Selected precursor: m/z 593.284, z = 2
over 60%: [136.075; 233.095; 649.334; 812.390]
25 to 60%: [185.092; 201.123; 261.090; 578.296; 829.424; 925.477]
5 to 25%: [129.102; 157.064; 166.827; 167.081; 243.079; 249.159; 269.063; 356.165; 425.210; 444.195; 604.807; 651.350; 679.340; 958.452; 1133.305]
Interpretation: EMLYACTNIK (90%)
Formula: C51H84N12O16S2; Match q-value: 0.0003; From protein: short-chain-enoyl-CoA hydratase (CPZ25_015200, A0A4P9CAJ7); Species: Eubacterium maltosivorans; Measured neutral mass: 1184.553 Da; Residues whose order the peaks leave open: E1-M2, C6-K10
Peak annotations: 129.102 (y1-18), 136.075 (imm(Y)), 233.095 (a2), 243.079 (b2-18), 261.090 (b2), 356.165 (b3-18), 578.296 (y5), 649.334 (y6), 812.390 (y7), 925.477 (y8)

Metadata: Material from Eubacterium maltosivorans was analysed. Recorded for this sample: material: cells; medium: basal medium with 2.5 g/L peptone and 2.5 g/L yeast extract; treatment: carnitine; dose: 20 mM; time: late exponential phase. The sample was digested using trypsin. Setup: Orbitrap Exploris 480, HCD.